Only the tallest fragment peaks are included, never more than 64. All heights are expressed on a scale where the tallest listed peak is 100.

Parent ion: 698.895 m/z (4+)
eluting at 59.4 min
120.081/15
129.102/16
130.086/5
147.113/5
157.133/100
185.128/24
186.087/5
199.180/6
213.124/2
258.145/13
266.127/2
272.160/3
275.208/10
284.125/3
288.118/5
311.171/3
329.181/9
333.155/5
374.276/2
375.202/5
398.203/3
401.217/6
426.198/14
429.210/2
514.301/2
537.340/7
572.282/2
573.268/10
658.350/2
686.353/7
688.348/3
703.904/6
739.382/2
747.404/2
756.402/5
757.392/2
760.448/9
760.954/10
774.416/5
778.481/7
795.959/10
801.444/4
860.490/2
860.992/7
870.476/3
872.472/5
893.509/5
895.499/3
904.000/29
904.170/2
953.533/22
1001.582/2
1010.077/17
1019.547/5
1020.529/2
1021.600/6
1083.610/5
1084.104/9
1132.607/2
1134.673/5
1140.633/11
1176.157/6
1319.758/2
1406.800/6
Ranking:
- AISGLANFLVSEALSNALKDLQYVKK - 99%
Molecular formula: C127H210N32O38; Monoisotopic mass: 2791.5484 Da; Cleavages seen: 21 of 25; Source protein: A-kinase anchor protein 11 (AKAP11, Q9UKA4); Position in protein: 611-636; Protein's organism: Homo sapiens
Fragment ions: [(147.113, "y1"), (275.208, "y2"), (374.276, "y3"), (537.340, "y4"), (778.481, "y6"), (893.509, "y7"), (1021.600, "y8"), (1319.758, "y11"), (1406.800, "y12"), (703.904, "y12(2+)"), (760.448, "y13(2+)"), (795.959, "y14(2+)"), (860.490, "y15(2+)"), (904.000, "y16(2+)"), (953.533, "y17(2+)"), (1010.077, "y18(2+)"), (1083.610, "y19(2+)"), (1140.633, "y20(2+)"), (1176.157, "y21(2+)"), (185.128, "b2"), (272.160, "b3"), (329.181, "b4"), (774.416, "b8"), (129.102, "y1-18"), (130.086, "y1-17"), (311.171, "b4-18"), (756.402, "b8-18"), (757.392, "b8-17"), (870.476, "b9-17"), (157.133, "a2"), (186.087, "int(AN)"), (258.145, "int(ISG)"), (288.118, "int(SEA)"), (333.155, "int(ANF)"), (375.202, "int(NFL)"), (120.081, "immonium F"), (760.954, "y13(2+) isotope"), (1084.104, "y19(2+) isotope")]

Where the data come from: Sample from Homo sapiens. Protein digestion was performed with trypsin. These are HCD spectra.